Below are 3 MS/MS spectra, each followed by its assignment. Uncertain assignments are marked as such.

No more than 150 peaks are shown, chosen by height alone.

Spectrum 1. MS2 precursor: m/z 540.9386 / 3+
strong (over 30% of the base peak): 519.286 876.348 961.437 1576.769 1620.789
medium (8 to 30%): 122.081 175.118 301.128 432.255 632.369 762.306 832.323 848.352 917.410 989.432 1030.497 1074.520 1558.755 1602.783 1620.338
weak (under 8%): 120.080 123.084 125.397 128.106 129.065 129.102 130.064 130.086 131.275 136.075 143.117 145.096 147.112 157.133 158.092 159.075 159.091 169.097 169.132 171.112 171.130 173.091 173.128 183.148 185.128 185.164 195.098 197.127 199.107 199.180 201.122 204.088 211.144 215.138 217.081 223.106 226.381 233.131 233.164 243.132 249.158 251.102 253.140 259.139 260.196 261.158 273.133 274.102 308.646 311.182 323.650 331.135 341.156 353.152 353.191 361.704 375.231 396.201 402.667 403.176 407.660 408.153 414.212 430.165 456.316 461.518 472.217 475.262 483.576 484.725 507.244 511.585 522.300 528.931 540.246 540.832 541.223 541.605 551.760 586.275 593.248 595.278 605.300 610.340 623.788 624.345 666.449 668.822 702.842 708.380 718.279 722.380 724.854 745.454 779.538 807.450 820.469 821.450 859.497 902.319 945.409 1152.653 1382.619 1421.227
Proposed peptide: TALSHVDNLISGVTR plus a calcium ion in place of two protons (+37.947 Da), site not determined (high, 90%)
Assigned peaks: 145.096: a2, 158.092: y1-NH3, 173.091: b2, 175.118: y1, 259.139: y2-NH3, 375.231: y3, 430.165: b8-NH3++, 432.255: y4, 483.576: y13+++, 519.286: y5, 551.760: b10++, 586.275: b11-H2O++, 595.278: b11++, 623.788: b12++, 632.369: y6, 724.854: y13++, 745.454: y7, 762.306: b7, 848.352: a8, 859.497: y8, 876.348: b8, 961.437: a9, 989.432: b9, 1620.789: parent

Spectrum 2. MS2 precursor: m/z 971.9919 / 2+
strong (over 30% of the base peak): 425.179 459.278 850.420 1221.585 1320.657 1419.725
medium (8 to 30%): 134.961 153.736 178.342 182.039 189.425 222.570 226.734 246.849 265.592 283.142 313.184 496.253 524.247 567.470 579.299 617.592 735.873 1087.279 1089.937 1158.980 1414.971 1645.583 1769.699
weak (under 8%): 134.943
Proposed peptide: FYNVVVEELPSNVADLL and a sodium ion in place of a proton (+21.982 Da), position not fixed by the fragments (low, 40%)
Assigned peaks: 283.142: a2, 313.184: internal-NVV, 425.179: b3, 496.253: a4, 524.247: b4, 850.420: y8, 1221.585: y11, 1320.657: y12, 1419.725: y13

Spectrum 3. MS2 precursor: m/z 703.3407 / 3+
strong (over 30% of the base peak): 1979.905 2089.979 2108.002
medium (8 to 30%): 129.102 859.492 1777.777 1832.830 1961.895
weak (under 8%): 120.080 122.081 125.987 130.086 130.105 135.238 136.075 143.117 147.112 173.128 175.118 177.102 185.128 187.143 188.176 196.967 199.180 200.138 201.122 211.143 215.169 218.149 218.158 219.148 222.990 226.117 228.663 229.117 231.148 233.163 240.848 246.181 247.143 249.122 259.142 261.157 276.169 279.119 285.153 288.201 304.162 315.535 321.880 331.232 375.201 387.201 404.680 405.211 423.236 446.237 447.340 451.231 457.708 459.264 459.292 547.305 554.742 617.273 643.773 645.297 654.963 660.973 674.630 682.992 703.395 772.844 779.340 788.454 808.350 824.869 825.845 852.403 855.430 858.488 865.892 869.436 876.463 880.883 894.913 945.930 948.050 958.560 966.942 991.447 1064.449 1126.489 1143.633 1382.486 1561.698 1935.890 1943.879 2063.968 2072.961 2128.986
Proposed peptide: KFETLSYLPDLTDSELAK, carrying a calcium ion in place of two protons (+37.947 Da) at an undetermined site (high, 90%)
Assigned peaks: 120.080: F immonium, 129.102: y1-H2O, 130.086: y1-NH3, 130.105: y1-H2O isotope, 136.075: Y immonium, 147.112: y1, 200.138: y2-H2O, 201.122: y2-NH3, 218.149: y2, 259.142: b2-NH3, 276.169: b2, 331.232: y3, 387.201: b3-H2O, 405.211: b3, 547.305: y5, 554.742: y10-H2O++, 772.844: b13-NH3++, 824.869: b14++, 852.403: y15++, 869.436: b7, 876.463: y8, 880.883: b15-NH3++, 945.930: b16++, 1126.489: y10, 1561.698: b13, 1777.777: b15, 1832.830: y16, 1943.879: b17-H2O, 1961.895: b17, 1979.905: y17, 2108.002: parent

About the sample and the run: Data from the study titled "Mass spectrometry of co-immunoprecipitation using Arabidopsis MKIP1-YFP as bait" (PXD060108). The origin of the sample is Arabidopsis thaliana. The protein sample was treated with trypsin for digestion. Which instrument? Q Exactive. Fragment peaks have been charge-reduced to 1+ wherever their charge could be determined.